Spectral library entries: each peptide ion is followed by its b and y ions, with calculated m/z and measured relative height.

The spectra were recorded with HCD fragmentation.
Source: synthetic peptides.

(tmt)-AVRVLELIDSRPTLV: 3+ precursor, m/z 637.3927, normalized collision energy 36
118.086 (1) [y1+]
231.170 (4) [y2+]
278.692 (8) [b3++]
301.207 (2) [b1+]
328.226 (1) [b4++]
384.768 (2) [b5++]
400.276 (2) [b2+]
429.271 (5) [y4+]
449.290 (18) [b6++]
505.832 (10) [b7++]
562.374 (9) [b8++]
585.372 (1) [y5+]
619.887 (100) [b9++]
663.403 (4) [b10++]
672.404 (61) [y6+]
741.454 (2) [b11++]
787.431 (10) [y7+]
805.485 (1) [y14++]
897.572 (2) [b6+]
900.515 (8) [y8+]
1010.656 (1) [b7+]
1013.599 (6) [y9+]
1142.642 (3) [y10+]
1255.726 (1) [y11+]

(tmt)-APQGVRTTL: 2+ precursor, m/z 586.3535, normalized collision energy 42
132.102 (5) [y1+]
233.150 (12) [y2+]
301.207 (100) [b1+]
334.197 (2) [y3+]
398.260 (5) [b2+]
419.758 (23) [b6++]
436.253 (3) [y8++]
470.282 (4) [b7++]
490.298 (6) [y4+]
520.806 (10) [b8++]
526.319 (22) [b3+]
583.340 (56) [b4+]
589.367 (3) [y5+]
646.388 (12) [y6+]
682.409 (21) [b5+]
774.447 (7) [y7+]
871.500 (67) [y8+]

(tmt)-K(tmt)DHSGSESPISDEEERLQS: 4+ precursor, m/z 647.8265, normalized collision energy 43
106.050 (17) [y1+]
234.108 (8) [y2+]
294.218 (6) [b1++]
328.527 (6) [b5+++]
351.731 (89) [b2++]
357.538 (11) [b6+++]
400.552 (8) [b7+++]
420.261 (32) [b3++]
429.563 (17) [b8+++]
461.914 (8) [b9+++]
463.777 (25) [b4++]
492.287 (40) [b5++]
503.294 (16) [y4+]
535.803 (48) [b6++]
587.428 (8) [b1+]
600.325 (87) [b7++]
632.336 (40) [y5+]
643.841 (100) [b8++]
692.367 (11) [b9++]
702.455 (19) [b2+]
761.379 (29) [y6+]
849.939 (5) [b12++]
890.421 (22) [y7+]
1005.448 (13) [y8+]
1092.480 (35) [y9+]

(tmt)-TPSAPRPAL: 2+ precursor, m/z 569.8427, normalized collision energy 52
132.102 (6) [y1+]
203.139 (16) [y2+]
300.192 (92) [y3+]
331.218 (100) [b1+]
420.250 (3) [b6++]
456.293 (2) [y4+]
515.303 (54) [b3+]
553.346 (16) [y5+]
586.340 (31) [b4+]
624.383 (6) [y6+]
683.393 (3) [b5+]
711.415 (7) [y7+]
808.468 (13) [y8+]

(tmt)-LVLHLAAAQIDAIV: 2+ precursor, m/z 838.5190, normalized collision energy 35
231.170 (4) [y2+]
343.254 (4) [b1+]
442.323 (7) [b2+]
474.316 (100) [b7++]
509.834 (63) [b8++]
555.407 (23) [b3+]
573.863 (80) [b9++]
630.406 (14) [b10++]
687.919 (90) [b11++]
692.466 (27) [b4+]
723.438 (14) [b12++]
805.550 (18) [b5+]
876.587 (13) [b6+]
947.624 (13) [b7+]
1018.661 (11) [b8+]
1146.720 (5) [b9+]

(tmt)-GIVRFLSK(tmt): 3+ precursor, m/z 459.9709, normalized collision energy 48
287.192 (65) [b1+]
328.226 (13) [b4++]
376.276 (19) [y1+]
400.276 (100) [b2+]
401.760 (2) [b5++]
463.308 (44) [y2+]
499.344 (32) [b3+]
576.392 (12) [y3+]
655.445 (1) [b4+]
723.460 (8) [y4+]
802.514 (2) [b5+]

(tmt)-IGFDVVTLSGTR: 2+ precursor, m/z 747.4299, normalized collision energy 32
175.119 (41) [y1+]
276.167 (3) [y2+]
333.188 (8) [y3+]
343.254 (86) [b1+]
400.276 (23) [b2+]
420.220 (12) [y4+]
533.304 (8) [y5+]
547.344 (17) [b3+]
634.352 (14) [y6+]
662.371 (100) [b4+]
733.420 (16) [y7+]
761.440 (25) [b5+]
832.489 (75) [y8+]
860.508 (25) [b6+]
947.516 (14) [y9+]
961.556 (15) [b7+]
1074.640 (9) [b8+]
1094.584 (9) [y10+]
1151.605 (64) [y11+]
1161.672 (8) [b9+]
1218.693 (3) [b10+]
1319.741 (10) [b11+]

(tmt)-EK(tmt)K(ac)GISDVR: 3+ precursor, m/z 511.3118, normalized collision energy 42
175.119 (21) [y1+]
274.187 (100) [y2+]
358.739 (2) [b2++]
359.213 (4) [b1+]
443.792 (4) [b3++]
472.302 (10) [b4++]
528.845 (5) [b5++]
572.361 (5) [b6++]
587.361 (1) [y8++]
629.874 (38) [b7++]
646.352 (2) [y6+]

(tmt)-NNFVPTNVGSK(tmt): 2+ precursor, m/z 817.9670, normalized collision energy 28
344.213 (8) [b1+]
376.276 (8) [y1+]
458.256 (15) [b2+]
520.329 (15) [y3+]
605.324 (38) [b3+]
704.393 (85) [b4+]
931.541 (100) [y7+]
1030.609 (15) [y8+]

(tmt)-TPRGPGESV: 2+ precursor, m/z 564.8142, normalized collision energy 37
118.086 (19) [y1+]
205.118 (66) [y2+]
321.200 (14) [b4++]
331.218 (89) [b1+]
369.727 (5) [b5++]
398.237 (11) [b6++]
462.759 (100) [b7++]
488.235 (20) [y5+]
506.275 (40) [b8++]
545.257 (21) [y6+]
584.372 (15) [b3+]
701.358 (5) [y7+]
798.410 (94) [y8+]

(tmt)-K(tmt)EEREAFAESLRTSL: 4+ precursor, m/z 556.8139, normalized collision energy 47
132.102 (79) [y1+]
219.134 (47) [y2+]
294.218 (49) [b1++]
320.182 (7) [y3+]
334.543 (44) [b4+++]
358.739 (81) [b2++]
377.557 (35) [b5+++]
401.236 (37) [b6+++]
423.260 (91) [b3++]
450.259 (23) [b7+++]
473.938 (42) [b8+++]
476.283 (58) [y4+]
501.311 (19) [b4++]
516.952 (98) [b9+++]
545.963 (23) [b10+++]
565.832 (21) [b5++]
583.658 (12) [b11+++]
587.428 (16) [b1+]
589.367 (28) [y5+]
601.351 (26) [b6++]
674.885 (40) [b7++]
676.399 (100) [y6+]
710.403 (28) [b8++]
754.889 (12) [y13++]
774.925 (42) [b9++]
805.441 (58) [y7+]
818.441 (9) [b10++]
876.479 (44) [y8+]
1023.547 (21) [y9+]
1094.584 (14) [y10+]

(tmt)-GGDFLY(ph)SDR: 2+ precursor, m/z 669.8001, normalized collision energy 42
175.119 (100) [y1+]
287.192 (8) [b1+]
290.146 (8) [y2+]
344.213 (5) [b2+]
377.178 (9) [y3+]
459.240 (90) [b3+]
606.308 (57) [b4+]
620.208 (7) [y4+]
719.393 (37) [b5+]
733.292 (5) [y5+]
880.360 (25) [y6+]
962.422 (5) [b6+]
995.387 (2) [y7+]
1049.454 (1) [b7+]
1052.408 (3) [y8+]

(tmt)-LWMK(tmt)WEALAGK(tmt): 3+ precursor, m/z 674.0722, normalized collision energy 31
343.254 (41) [b1+]
376.276 (39) [y1+]
433.297 (37) [y2+]
504.334 (56) [y3+]
509.320 (35) [b4++]
529.334 (13) [b2+]
602.359 (22) [b5++]
617.418 (34) [y4+]
660.374 (12) [b3+]
666.881 (100) [b6++]
680.921 (17) [y8++]
688.456 (54) [y5+]
702.399 (48) [b7++]
746.442 (19) [y9++]
758.941 (50) [b8++]
794.460 (54) [b9++]
817.498 (22) [y6+]
839.481 (70) [y10++]
1003.577 (27) [y7+]

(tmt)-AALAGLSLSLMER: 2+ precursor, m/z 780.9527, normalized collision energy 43
175.119 (80) [y1+]
301.207 (84) [b1+]
304.162 (9) [y2+]
372.244 (100) [b2+]
435.202 (9) [y3+]
485.328 (54) [b3+]
548.286 (8) [y4+]
556.366 (35) [b4+]
613.387 (67) [b5+]
635.318 (9) [y5+]
726.471 (36) [b6+]
748.402 (8) [y6+]
813.503 (34) [b7+]
835.434 (9) [y7+]
926.587 (7) [b8+]
1005.540 (15) [y9+]
1013.619 (9) [b9+]
1076.577 (20) [y10+]
1189.661 (10) [y11+]
1260.698 (17) [y12+]